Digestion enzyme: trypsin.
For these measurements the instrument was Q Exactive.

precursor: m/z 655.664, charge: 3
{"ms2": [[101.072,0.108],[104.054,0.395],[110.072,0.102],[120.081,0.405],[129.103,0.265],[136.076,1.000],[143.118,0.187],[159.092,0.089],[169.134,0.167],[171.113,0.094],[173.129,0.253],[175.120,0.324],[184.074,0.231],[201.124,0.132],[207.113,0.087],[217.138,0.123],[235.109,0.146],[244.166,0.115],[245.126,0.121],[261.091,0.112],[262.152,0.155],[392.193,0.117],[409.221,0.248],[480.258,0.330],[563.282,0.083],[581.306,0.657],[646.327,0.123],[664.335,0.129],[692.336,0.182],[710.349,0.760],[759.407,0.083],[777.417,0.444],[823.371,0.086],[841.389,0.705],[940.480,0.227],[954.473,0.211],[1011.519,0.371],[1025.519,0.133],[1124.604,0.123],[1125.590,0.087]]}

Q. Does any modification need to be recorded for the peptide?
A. No modifications to list.

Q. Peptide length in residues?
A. Residues: 17.

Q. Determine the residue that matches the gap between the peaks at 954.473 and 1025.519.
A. Gap of 71.046 observed, consistent with residue mass 71.037 for alanine (A).

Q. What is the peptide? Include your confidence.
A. KAAYETLYALMETAFSR, very strong

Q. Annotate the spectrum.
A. immonium Y at 136.08, y6 at 710.35, y7 at 841.39, y5 at 581.31, b7 at 777.42, immonium F at 120.08, immonium M at 104.05, b9 at 1011.52, y4 at 480.26, y1 at 175.12, y3 at 409.22, b8 at 940.48, y8 at 954.47, y6-H2O at 692.34, y2 at 262.15, int. AY at 235.11, y9 at 1025.52, b6 at 664.34, b6-H2O at 646.33, b10 at 1124.60, y2-NH3 at 245.13, y3-NH3 at 392.19, int. ME at 261.09, int. AY-CO at 207.11, b7-H2O at 759.41, b5 at 563.28

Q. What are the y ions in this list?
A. y1, y2, y3, y4, y5, y6, y7, y8 and y9.